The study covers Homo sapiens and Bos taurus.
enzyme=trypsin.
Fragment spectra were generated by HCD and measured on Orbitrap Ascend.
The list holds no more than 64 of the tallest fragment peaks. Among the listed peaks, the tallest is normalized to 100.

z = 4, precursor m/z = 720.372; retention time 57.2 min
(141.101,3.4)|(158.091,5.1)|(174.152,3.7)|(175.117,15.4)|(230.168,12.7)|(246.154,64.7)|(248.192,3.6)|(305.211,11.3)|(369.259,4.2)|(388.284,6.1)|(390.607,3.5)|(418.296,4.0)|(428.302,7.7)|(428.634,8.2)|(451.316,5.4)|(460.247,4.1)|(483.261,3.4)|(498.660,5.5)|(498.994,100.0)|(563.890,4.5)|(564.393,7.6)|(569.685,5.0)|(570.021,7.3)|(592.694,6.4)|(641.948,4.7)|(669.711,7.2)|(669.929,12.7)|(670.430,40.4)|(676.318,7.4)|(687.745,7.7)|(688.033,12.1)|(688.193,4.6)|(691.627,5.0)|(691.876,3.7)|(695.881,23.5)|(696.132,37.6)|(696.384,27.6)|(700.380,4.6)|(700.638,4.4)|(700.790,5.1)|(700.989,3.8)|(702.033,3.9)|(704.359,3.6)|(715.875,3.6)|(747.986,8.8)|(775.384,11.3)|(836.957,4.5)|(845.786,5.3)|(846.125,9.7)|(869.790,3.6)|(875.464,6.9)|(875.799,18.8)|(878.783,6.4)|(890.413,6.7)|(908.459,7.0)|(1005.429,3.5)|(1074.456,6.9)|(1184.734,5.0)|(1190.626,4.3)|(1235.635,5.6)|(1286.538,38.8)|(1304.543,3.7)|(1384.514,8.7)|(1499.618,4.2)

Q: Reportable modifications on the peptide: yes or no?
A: Yes, this peptide has a TMTpro tag on the N-terminus, a TMTpro tag on K1, a TMTpro tag on K2 and phosphorylation on S8.

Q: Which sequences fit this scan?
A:
- (tmtpro)-K(tmtpro)K(tmtpro)IPDPDS(ph)DDVSEVDAR, probability 99%

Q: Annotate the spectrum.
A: y1-NH3+ (158.091), y1+ (175.117), y2+ (246.154), cleaved tag (305.211), b1++ (369.259), b2+++ (390.607), b3+++ (428.302), b3+++ M+1 (428.634), y4+ (460.247), b5+++ (498.994), b7+++ (569.685), b7+++ M+1 (570.021), b3++ (641.948), y6+ (676.318), precursor-H3PO4++++ (695.881), precursor-H3PO4++++ M+1 (696.132), precursor-H3PO4++++ M+2 (696.384), b10+++ (702.033), precursor-H2O++++ (715.875), b5++ (747.986), y7+ (775.384), y8+ (890.413), y9+ (1005.429), y10-H3PO4+ (1074.456), y12-H3PO4+ (1286.538), y12+ (1384.514)